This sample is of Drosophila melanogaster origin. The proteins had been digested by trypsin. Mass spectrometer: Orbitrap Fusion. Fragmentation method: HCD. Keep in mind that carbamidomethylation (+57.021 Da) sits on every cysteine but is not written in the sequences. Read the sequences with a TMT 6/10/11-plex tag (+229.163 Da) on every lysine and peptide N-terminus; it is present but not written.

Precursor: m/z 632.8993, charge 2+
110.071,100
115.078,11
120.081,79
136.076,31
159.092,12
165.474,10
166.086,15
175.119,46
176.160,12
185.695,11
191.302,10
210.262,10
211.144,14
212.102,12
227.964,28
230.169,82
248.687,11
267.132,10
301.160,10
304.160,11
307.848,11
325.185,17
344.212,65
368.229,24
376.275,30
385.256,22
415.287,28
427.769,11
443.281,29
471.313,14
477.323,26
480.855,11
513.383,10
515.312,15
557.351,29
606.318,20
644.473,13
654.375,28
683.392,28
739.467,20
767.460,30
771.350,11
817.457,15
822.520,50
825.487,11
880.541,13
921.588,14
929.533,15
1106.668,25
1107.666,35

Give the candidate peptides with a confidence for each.
NVPNLIPLR, 99%

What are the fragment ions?
175.12 y1+, 230.17 intact tag, 325.19 int(PNL), 344.21 b1+, 368.23 y3-NH3+, 385.26 y3+, 415.29 a2+, 443.28 b2+, 654.38 b4+, 739.47 a5+, 767.46 b5+, 822.52 y7+, 880.54 b6+, 921.59 y8+

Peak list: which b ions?
b1, b2, b4, b5 and b6.

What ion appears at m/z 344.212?
m/z 344.212 = b1+; the first residue (N), charge 1+.